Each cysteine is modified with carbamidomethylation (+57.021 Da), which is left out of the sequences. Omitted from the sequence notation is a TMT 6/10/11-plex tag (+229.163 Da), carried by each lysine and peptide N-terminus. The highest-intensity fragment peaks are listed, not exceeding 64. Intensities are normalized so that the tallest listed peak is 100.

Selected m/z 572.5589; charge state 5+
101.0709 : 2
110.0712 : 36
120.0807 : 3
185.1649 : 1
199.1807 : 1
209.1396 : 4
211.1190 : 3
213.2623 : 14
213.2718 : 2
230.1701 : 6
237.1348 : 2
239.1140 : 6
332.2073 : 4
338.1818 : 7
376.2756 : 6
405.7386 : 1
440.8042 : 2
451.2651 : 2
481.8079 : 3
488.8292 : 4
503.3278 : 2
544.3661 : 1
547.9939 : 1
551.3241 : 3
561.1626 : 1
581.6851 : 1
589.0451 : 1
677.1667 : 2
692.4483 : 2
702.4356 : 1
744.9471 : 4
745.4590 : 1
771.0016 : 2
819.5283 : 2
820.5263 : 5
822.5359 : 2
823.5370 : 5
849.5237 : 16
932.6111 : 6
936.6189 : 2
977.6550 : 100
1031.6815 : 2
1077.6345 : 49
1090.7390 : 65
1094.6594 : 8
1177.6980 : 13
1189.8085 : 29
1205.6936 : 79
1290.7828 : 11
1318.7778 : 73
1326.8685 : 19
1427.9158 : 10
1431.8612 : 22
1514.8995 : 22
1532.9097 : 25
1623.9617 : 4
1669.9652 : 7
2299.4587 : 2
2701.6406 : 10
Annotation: y1 at 376.2756, y3^2+ at 440.8042, y4 at 977.6550, y5 at 1090.7390, y6 at 1189.8085, y7 at 1326.8685, y8 at 1427.9158, y9^2+ at 771.0016, b3 at 849.5237, b4^2+ at 481.8079, b5 at 1077.6345, b6 at 1205.6936, b7 at 1318.7778, b8 at 1431.8612, b9 at 1532.9097, b10 at 1669.9652, b9-H2O at 1514.8995, a6 at 1177.6980, a7 at 1290.7828, int. HV-CO at 209.1396, int. TH-CO at 211.1190, int. HV at 237.1348, int. TH at 239.1140, int. THV at 338.1818, int. ITHV at 451.2651, imm. Q at 101.0709, imm. H at 110.0712, imm. F at 120.0807, intact tag at 230.1701
Peptide: KFDLDQLITHVLPFKK - near certain, 99%
Chemical formula: C125[13C]16H228N26[15N]4O31
Calculated mass: 2857.7605 Da
Error: -0.8 ppm
Explained intensity: 87%
Bonds covered: 12 of 15
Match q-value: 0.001
Species: Homo sapiens
Neutral mass: 2857.758 Da

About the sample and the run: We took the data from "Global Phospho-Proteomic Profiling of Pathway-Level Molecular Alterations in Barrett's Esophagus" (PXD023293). organism=Homo sapiens. Conditions of this sample: material: esophageal biopsy; multiplexed: Barrett's esophagus, paired adjacent normal and non-Barrett's control biopsies. The digest was prepared with trypsin. The instrument was Q Exactive HF-X. Processing: isotope clusters collapsed and converted to charge 1; other peaks left as measured.